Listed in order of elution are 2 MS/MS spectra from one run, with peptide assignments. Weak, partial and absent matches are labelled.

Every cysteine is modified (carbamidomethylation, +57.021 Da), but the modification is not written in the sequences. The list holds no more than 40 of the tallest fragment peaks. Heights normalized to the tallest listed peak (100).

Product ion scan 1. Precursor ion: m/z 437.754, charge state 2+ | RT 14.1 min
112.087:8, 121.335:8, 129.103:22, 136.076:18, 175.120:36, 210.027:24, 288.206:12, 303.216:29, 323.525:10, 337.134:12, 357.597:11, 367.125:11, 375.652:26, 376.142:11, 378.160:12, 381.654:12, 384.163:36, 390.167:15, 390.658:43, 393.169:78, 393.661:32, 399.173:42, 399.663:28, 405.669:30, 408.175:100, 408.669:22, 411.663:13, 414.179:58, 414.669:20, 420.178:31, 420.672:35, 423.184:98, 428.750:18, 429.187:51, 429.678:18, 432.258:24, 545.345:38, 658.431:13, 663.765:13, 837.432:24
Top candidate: ESLLEKR (90%)
Mods: none; Bond coverage: 5 of 6; Precursor neutral mass: 873.493 Da
Ion assignments:
m/z 175.120: y1
m/z 303.216: y2
m/z 432.258: y3
m/z 545.345: y4
m/z 658.431: y5
m/z 428.750: precursor-H2O^2
m/z 112.087: immonium R-NH3

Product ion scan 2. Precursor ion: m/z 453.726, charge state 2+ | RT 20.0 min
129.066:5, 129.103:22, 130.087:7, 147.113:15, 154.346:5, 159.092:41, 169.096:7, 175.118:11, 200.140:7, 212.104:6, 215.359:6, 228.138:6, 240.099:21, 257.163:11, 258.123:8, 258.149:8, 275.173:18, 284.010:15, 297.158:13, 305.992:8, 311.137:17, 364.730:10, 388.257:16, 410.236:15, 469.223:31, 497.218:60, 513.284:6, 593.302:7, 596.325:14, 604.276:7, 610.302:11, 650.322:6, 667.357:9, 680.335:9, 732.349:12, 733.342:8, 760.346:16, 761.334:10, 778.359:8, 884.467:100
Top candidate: no confident match
Precursor neutral mass: 905.437 Da

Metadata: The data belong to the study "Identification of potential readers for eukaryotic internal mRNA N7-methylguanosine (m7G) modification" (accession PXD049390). The material is from Homo sapiens. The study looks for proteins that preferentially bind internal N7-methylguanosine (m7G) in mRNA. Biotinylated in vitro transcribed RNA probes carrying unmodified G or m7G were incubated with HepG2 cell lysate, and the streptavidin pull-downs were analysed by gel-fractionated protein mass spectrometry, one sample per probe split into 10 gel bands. Experimental condition: strain: HepG2; material: cell lysate; extract: biotinylated RNA probe streptavidin pull-down; fraction: gel band 05. The proteins had been digested by trypsin. Analysis was carried out on Orbitrap Fusion Lumos.